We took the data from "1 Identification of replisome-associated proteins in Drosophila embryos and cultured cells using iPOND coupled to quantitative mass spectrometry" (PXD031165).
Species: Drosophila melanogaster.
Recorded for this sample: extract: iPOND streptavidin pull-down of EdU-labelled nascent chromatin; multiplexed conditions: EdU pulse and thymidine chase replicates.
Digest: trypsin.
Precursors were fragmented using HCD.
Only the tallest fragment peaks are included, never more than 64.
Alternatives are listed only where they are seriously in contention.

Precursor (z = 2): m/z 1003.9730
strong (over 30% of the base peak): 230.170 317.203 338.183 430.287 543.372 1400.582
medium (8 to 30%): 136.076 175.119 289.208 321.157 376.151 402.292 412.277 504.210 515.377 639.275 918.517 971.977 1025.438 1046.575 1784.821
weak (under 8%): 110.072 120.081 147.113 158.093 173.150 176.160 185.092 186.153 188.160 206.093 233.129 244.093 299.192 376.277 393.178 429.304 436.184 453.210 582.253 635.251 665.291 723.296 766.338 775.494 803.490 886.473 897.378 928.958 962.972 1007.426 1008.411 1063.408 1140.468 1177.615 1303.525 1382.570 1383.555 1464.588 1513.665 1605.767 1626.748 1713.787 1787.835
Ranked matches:
1. (tmt)-SLLPYDQMTM(ox)EDYR, probability 85%
2. (tmt)-SLLPYDQM(ox)TMEDYR, probability 15%
Same sequence; the site is what is uncertain.
PTMs: a TMT 6/10/11-plex tag on the N-terminus and oxidation on M10
Elemental formula: C84[13C]4H136N19[15N]O29S2
Precursor error: -0.7 ppm
Matched intensity: 84%
Backbone bonds with an ion: 11 of 13
Species: Drosophila melanogaster
Neutral mass: 2005.931 Da
Order not fixed by the main ion series: P4-Y5, T9-M10
Marked peaks (top candidate): y2+ = 338.18; b2+ = 430.29; b3+ = 543.37; y11-CH4SO+ = 1400.58; b1+ = 317.20; whole tag = 230.17; y8-CH4SO+ = 1025.44; a2+ = 402.29; y1+ = 175.12; precursor-CH4SO++ = 971.98; b6+ = 918.52; a3+ = 515.38; Y immonium = 136.08; a1+ = 289.21; b7+ = 1046.58; int(PYD) = 376.15; y2-NH3+ = 321.16; b2-H2O+ = 412.28; int(PYDQ) = 504.21; y12-CH4SO+ = 1513.67; y1-NH3+ = 158.09; y3+ = 453.21; b5+ = 803.49; y13-CH4SO+ = 1626.75; y9-CH4SO+ = 1140.47; y10-CH4SO+ = 1303.53; y7-CH4SO+ = 897.38; int(PYDQM) = 635.25; int(DQ) = 244.09; b8+ = 1177.62; b12-CH4SO+ = 1605.77; y5-CH4SO+ = 665.29; a5+ = 775.49; y3-NH3+ = 436.18; y6-CH4SO+ = 766.34; y11+ = 1464.59; y4+ = 582.25